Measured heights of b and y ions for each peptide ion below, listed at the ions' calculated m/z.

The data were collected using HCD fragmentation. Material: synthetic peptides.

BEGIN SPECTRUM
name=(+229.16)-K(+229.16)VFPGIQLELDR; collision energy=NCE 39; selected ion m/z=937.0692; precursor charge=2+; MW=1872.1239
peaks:
175.119 1000 (y1)
290.146 100 (y2)
403.230 180 (y3)
532.273 50 (y4)
550.865 190 (b6 2+)
587.428 900 (b1)
614.895 410 (b7 2+)
645.357 100 (y5)
671.437 80 (b8 2+)
686.497 350 (b2)
735.958 50 (b9 2+)
773.415 30 (y6)
833.565 340 (b3)
987.639 180 (b5)
1040.573 310 (y9)
1100.723 100 (b6)
1187.642 170 (y10)
1228.782 90 (b7)
1286.710 160 (y11)
1470.908 30 (b9)
END SPECTRUM

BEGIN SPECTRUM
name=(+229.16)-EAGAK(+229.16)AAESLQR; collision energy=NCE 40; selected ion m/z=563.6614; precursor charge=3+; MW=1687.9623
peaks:
175.119 1000 (y1)
303.178 82 (y2)
359.213 557 (b1)
430.250 175 (b2)
458.287 392 (b5 2+)
487.271 165 (b3)
493.805 443 (b6 2+)
503.294 474 (y4)
529.324 412 (b7 2+)
558.308 175 (b4)
566.338 62 (y8 2+)
593.845 917 (b8 2+)
601.856 62 (y9 2+)
630.367 206 (y10 2+)
632.336 82 (y5)
637.361 897 (b9 2+)
665.886 402 (y11 2+)
693.903 155 (b10 2+)
703.373 165 (y6)
757.933 340 (b11 2+)
774.410 227 (y7)
1131.668 31 (y8)
1259.727 21 (y10)
END SPECTRUM

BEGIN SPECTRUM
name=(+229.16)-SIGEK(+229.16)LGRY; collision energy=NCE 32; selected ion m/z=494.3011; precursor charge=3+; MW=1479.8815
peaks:
182.081 150 (y1)
317.202 160 (b1)
395.204 70 (y3)
430.286 180 (b2)
433.276 160 (y5 2+)
487.308 1000 (b3)
508.288 70 (y4)
526.309 110 (y7 2+)
543.850 370 (b6 2+)
572.361 610 (b7 2+)
582.851 430 (y8 2+)
616.350 220 (b4)
END SPECTRUM

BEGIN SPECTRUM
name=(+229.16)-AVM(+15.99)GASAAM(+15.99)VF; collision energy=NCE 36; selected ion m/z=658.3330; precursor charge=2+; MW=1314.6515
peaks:
166.086 280 (y1)
265.155 130 (y2)
301.207 110 (b1)
400.276 200 (b2)
547.311 240 (b3)
604.333 720 (b4)
675.370 530 (b5)
762.402 550 (b6)
833.439 700 (b7)
904.476 1000 (b8)
1051.511 170 (b9)
END SPECTRUM

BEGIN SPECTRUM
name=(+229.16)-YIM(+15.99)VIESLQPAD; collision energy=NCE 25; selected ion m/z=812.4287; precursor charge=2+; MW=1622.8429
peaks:
205.082 50 (y2)
302.135 1000 (y3)
430.193 50 (y4)
506.318 10 (b2)
653.353 30 (b3)
752.421 90 (b4)
865.505 110 (b5)
994.548 110 (b6)
1081.580 80 (b7)
1194.664 90 (b8)
1322.723 590 (b9)
END SPECTRUM

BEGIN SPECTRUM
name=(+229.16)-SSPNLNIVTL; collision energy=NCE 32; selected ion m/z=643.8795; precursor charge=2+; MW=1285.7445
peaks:
132.102 50 (y1)
233.150 400 (y2)
317.202 20 (b1)
332.218 40 (y3)
404.234 160 (b2)
615.330 550 (b4)
728.414 320 (b5)
842.457 1000 (b6)
955.541 340 (b7)
1054.609 130 (b8)
END SPECTRUM

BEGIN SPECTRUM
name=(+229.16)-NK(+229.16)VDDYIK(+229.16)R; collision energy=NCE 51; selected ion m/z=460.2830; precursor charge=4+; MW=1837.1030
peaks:
175.119 1000 (y1)
266.692 30 (y2 2+)
323.234 20 (y3 2+)
344.213 370 (b1)
351.239 280 (b2 2+)
400.773 40 (b3 2+)
404.766 220 (y4 2+)
458.287 300 (b4 2+)
462.279 60 (y5 2+)
515.800 560 (b5 2+)
532.377 30 (y2)
569.327 10 (y7 2+)
597.332 10 (b6 2+)
701.471 10 (b2)
808.524 30 (y4)
923.551 20 (y5)
1030.593 20 (b5)
1038.578 30 (y6)
1137.646 10 (y7)
END SPECTRUM